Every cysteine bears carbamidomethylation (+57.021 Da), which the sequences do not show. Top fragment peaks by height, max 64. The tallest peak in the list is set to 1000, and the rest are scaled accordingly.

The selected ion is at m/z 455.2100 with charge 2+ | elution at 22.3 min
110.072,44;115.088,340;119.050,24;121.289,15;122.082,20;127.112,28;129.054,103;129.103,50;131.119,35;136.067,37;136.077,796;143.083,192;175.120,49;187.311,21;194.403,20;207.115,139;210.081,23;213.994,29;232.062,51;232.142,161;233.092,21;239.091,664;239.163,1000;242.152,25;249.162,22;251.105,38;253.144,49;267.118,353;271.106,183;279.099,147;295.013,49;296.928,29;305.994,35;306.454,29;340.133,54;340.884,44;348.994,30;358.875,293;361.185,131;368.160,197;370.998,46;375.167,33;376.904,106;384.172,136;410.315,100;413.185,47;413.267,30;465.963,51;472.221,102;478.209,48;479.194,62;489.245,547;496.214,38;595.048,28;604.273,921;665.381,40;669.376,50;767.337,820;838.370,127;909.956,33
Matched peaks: a2+ 115.088, imm(Y) 136.077, b2+ 143.083, y1+ 175.120, y2+ 232.142, int. YD-CO 251.105, int. YD 279.099, y3+ 361.185, y6-H2O++ 375.167, y6++ 384.172, y4-NH3+ 472.221, y4+ 489.245, y5+ 604.273, y6+ 767.337, y7+ 838.370
Rank 1: AAYDQEGR, very high, 99%
Molecular formula: C37H56N12O15
Precursor error: +7.3 ppm
Backbone bonds with an ion: 7 of 7
Protein match: Nuclear pore membrane glycoprotein 210 (NUP210, Q8TEM1)
Residues: 790-797
Neutral mass: 908.405 Da

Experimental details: This sample is of Homo sapiens origin. MS2 fragmentation method: HCD.